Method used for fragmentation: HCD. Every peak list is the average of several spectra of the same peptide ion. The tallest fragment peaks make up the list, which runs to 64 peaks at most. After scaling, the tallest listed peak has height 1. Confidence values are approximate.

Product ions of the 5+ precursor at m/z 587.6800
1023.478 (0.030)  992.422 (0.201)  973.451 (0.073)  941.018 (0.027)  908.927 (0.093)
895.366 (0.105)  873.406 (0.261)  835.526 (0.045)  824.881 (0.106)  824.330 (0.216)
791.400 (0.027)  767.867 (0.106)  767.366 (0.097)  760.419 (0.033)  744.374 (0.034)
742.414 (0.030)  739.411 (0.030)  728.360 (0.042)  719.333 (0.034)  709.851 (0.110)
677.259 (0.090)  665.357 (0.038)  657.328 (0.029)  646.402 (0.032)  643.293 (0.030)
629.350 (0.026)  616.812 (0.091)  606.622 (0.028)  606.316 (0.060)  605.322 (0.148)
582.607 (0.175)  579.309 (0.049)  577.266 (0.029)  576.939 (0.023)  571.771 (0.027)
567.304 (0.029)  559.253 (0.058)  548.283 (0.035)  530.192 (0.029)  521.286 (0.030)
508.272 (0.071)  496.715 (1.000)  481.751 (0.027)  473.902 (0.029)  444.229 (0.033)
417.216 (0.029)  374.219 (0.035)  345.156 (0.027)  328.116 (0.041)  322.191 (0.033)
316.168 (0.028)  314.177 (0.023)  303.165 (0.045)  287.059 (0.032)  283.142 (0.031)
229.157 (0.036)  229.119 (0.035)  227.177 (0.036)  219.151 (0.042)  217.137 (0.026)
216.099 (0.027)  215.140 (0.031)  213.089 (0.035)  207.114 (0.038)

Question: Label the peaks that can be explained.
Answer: 216.099 b2+, 303.165 y4++, 322.191 y2+, 328.116 internal PDD, 345.156 b3-H2O+, 444.229 b4-H2O+, 508.272 y3+, 548.283 y8++, 559.253 b5-H2O+, 577.266 b5+, 582.607 y13+++, 605.322 y4+, 606.316 y4+ isotope, 616.812 y9++, 709.851 y10++, 744.374 b7-H2O+, 767.366 y11++, 767.867 y11++ isotope, 824.881 y12++, 873.406 y13++, 908.927 y14++, 973.451 y15++

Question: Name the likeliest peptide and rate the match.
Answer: QSFVDGKQVEAPDDWHRGNYPWFR 0.99

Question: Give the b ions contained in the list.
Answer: b2 and b5.

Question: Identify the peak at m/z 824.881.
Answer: The peak at m/z 824.881 is assigned to y12++, which represents the last 12 residues (DDWHRGNYPWFR), charge 2+.

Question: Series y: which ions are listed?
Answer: y2, y3, y4, y8, y9, y10, y11, y12, y13, y14 and y15.